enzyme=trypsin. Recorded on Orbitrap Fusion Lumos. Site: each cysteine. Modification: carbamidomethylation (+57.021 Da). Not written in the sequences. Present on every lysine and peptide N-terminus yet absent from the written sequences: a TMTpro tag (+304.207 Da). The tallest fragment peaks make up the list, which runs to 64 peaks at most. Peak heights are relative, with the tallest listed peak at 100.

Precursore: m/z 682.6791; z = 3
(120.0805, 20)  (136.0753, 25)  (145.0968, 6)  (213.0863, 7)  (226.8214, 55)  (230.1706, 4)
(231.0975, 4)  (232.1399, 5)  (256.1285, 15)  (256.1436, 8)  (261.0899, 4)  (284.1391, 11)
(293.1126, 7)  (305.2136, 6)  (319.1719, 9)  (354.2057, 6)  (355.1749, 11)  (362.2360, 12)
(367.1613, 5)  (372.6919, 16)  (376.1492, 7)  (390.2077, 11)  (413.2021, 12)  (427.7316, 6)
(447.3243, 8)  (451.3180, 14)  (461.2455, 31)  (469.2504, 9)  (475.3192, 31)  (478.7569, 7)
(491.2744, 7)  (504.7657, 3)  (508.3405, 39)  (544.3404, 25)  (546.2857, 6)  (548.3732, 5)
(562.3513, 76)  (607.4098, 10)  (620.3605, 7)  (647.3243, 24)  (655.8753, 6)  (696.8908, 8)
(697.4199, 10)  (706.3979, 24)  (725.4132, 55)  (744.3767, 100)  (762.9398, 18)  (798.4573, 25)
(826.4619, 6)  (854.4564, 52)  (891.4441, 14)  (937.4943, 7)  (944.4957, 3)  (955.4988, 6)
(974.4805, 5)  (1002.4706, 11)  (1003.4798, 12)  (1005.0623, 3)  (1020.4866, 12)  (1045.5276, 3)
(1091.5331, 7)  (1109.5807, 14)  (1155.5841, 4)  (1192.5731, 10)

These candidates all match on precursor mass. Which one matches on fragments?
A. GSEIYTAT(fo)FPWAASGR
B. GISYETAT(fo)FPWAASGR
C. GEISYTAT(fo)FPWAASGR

B = GISYETAT(fo)FPWAASGR. Counting the matched b and y ions gives 15 for A, 18 for B and 16 for C.

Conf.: probable, 90%
Fragment ions:
y2 232.14
y3 319.17
y4 390.21
y5 461.25
y6 647.32
y7 744.38
y7++ 372.69
y8 891.44
y9 1020.49
y10 1091.53
y11 1192.57
b1 362.24
b2 475.32
b3 562.35
b4 725.41
b5 854.46
b6 955.50
b8 1155.58
y9-H2O 1002.47
b3-H2O 544.34
b6-H2O 937.49
a2 447.32
a4 697.42
a5 826.46
int(ET-H2O) 213.09
int(ET) 231.10
int(PW-CO) 256.14
int(PW) 284.14
int(YE) 293.11
int(PWA) 355.17
Imm-F 120.08
Imm-Y 136.08
tag ion 305.21
y9-H2O isotope 1003.48